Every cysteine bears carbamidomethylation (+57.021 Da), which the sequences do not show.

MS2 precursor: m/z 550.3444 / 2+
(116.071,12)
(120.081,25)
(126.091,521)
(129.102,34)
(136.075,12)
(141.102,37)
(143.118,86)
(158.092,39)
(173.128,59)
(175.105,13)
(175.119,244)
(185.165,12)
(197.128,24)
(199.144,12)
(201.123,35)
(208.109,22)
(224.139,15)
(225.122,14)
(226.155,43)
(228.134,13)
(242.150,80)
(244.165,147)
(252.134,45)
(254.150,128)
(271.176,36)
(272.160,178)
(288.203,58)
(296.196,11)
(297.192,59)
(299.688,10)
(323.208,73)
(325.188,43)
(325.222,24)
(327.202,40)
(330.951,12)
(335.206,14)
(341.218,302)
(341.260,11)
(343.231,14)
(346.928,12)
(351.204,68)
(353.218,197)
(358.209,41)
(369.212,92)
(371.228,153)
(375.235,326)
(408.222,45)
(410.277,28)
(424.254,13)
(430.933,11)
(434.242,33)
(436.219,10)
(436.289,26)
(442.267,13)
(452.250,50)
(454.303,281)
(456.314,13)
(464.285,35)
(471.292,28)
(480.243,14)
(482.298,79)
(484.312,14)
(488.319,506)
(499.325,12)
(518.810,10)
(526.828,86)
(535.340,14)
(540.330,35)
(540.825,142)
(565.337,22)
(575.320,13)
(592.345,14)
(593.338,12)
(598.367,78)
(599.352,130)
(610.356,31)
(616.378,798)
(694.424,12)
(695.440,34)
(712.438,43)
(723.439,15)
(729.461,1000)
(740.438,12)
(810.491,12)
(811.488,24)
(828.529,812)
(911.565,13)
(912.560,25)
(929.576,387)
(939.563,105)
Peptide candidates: {"(ac)-KTVLQLSLR": "95%"}
PTMs: acetylation on the N-terminus; Formula: C49H90N14O14; Precursor mass error: -1.7 ppm; Cleavages seen: 8 of 8; Source protein: Serine/threonine-protein kinase VRK1 (VRK1, Q99986); Protein positions: 152-160; Neutral mass: 1098.674 Da
Marked peaks: 729.461 y6, 828.529 y7, 616.378 y5, 488.319 y4, 929.576 y8, 375.235 y3, 341.218 internal-VLQ, 454.303 internal-VLQL, 175.119 y1, 353.218 b3-H2O, 272.160 b2, 371.228 b3, 244.165 a2, 599.352 y5-NH3, 254.150 b2-H2O, 143.118 a1, 242.150 internal-LQ, 598.367 y5-H2O, 173.128 internal-TV-CO, 288.203 y2, 712.438 y6-NH3, 358.209 y3-NH3, 158.092 y1-NH3, 271.176 y2-NH3, 201.123 internal-TV, 471.292 y4-NH3, 484.312 b4, 343.231 a3, 911.565 y8-H2O, 442.267 internal-TVLQ, 456.314 a4, 299.688 y5-H2O 2+

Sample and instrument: This sample is of Homo sapiens origin. The proteins had been digested by trypsin. The fragments were produced by HCD.